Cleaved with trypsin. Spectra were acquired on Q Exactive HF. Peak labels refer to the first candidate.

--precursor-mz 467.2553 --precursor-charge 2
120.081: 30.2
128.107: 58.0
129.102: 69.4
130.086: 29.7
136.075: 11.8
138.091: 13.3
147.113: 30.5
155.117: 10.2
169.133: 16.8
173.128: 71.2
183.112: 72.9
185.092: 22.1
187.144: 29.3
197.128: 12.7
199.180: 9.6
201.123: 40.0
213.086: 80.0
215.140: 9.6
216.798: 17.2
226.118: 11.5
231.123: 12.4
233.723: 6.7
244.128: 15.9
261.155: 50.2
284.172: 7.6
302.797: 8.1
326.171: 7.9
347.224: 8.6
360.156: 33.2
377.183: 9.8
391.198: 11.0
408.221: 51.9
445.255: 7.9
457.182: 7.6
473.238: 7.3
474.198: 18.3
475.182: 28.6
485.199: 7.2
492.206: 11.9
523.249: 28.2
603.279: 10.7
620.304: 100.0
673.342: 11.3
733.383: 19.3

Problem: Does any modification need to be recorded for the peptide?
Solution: No, nothing to report.

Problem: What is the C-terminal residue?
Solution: Lysine [K].

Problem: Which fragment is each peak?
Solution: 147.113: y_1 +K, 261.155: y_2 +N, 408.221: y_3 +F, 523.249: y_4 +D, 620.304: y_5 +P, 733.383: y_6 +L, 201.123: b_2 +VT, 673.342: b_6, 129.102: y_1-H2O, 130.086: y_1-NH3, 244.128: y_2-NH3, 391.198: y_3-NH3, 603.279: y_5-NH3, 183.112: b_2-H2O, 173.128: a_2, 185.092: internal PD-CO, 187.144: internal TL-CO, 197.128: internal TL-H2O, 213.086: internal PD, 215.140: internal TL, 326.171: internal LPD, 360.156: internal PDF, 473.238: internal LPDF, 474.198: internal PDFN, 120.081: Imm-F

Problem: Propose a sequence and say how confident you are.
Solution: VTLPDFNK
How sure: secure, 99%